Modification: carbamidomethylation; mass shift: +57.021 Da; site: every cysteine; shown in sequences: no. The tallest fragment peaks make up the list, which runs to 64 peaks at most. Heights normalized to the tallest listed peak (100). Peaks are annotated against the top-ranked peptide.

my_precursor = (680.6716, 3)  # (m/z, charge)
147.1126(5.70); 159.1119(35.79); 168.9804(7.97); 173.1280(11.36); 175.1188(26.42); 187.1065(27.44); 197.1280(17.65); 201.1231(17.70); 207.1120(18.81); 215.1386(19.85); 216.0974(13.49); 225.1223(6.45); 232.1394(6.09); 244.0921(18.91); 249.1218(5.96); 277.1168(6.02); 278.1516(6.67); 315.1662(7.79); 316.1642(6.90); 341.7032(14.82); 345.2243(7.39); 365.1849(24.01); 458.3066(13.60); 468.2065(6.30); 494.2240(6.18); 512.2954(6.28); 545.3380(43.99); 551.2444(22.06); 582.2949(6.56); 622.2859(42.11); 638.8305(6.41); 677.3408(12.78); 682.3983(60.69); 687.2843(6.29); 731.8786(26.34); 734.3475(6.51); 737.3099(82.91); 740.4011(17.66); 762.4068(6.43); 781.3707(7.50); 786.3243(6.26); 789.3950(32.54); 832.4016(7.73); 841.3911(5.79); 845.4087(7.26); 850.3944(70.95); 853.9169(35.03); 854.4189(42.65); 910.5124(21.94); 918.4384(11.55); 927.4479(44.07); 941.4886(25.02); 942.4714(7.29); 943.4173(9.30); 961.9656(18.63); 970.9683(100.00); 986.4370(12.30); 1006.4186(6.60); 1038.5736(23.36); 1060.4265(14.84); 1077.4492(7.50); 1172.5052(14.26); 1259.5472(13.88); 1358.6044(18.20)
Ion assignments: none
Likeliest peptide: no reliable match
Neutral mass: 2038.993 Da

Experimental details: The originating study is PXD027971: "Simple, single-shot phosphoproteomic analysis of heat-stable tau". Species listed for the study: Macaca mulatta and Rattus norvegicus. Recorded for this sample: material: dorsolateral prefrontal cortex; time: 25.3 years of age; age group: aged; extract: heat-stable fraction, total lysate (unenriched). For digestion, trypsin was used. Instrument used: Q Exactive.